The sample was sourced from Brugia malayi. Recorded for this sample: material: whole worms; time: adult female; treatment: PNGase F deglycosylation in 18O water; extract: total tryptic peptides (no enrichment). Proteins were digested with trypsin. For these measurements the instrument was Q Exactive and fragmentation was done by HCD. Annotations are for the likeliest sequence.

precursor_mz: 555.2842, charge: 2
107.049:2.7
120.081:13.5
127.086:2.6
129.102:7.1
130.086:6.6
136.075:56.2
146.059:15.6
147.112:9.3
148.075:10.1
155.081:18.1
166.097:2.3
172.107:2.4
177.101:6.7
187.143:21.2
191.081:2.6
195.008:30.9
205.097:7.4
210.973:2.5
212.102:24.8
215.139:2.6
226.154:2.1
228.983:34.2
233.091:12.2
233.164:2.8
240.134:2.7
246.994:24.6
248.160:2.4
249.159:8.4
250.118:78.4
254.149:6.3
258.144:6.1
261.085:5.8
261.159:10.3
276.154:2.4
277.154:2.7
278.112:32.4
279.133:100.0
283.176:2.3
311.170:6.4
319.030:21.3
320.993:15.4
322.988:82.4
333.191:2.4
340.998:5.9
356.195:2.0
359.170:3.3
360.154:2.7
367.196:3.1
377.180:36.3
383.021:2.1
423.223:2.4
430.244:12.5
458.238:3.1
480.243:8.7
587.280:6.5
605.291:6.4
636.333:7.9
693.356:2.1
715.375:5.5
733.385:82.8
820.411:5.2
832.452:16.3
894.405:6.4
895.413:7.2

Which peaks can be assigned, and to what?
imm. F at 120.081, internal-PG-28 at 127.086, y1-18 at 129.102, y1-17 at 130.086, imm. Y at 136.075, y1 at 147.112, internal-PG at 155.081, internal-GF-28 at 177.101, internal-GF at 205.097, a2 at 250.118, internal-VPG at 254.149, y2-18 at 258.144, b2-17 at 261.085, y2 at 276.154, b2 at 278.112, internal-PGVG at 311.170, b3-18 at 359.170, b3-17 at 360.154, y7(2+) at 367.196, b3 at 377.180, y3 at 423.223, internal-PGVGF at 458.238, y4 at 480.243, internal-PGVGFE at 587.280, y6 at 636.333, y7-18 at 715.375, y7 at 733.385, y8 at 832.452

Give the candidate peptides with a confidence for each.
1. NYVPGVGFEK | near certain, 99%

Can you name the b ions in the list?
b2 and b3.

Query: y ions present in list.
y1, y2, y3, y4, y6, y7 and y8.

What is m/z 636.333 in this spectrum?
m/z 636.333 is identified as y6, representing the last 6 residues (GVGFEK), charge 1+.

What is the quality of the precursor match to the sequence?
Calculated m/z: 555.2849; error: -1.3 ppm.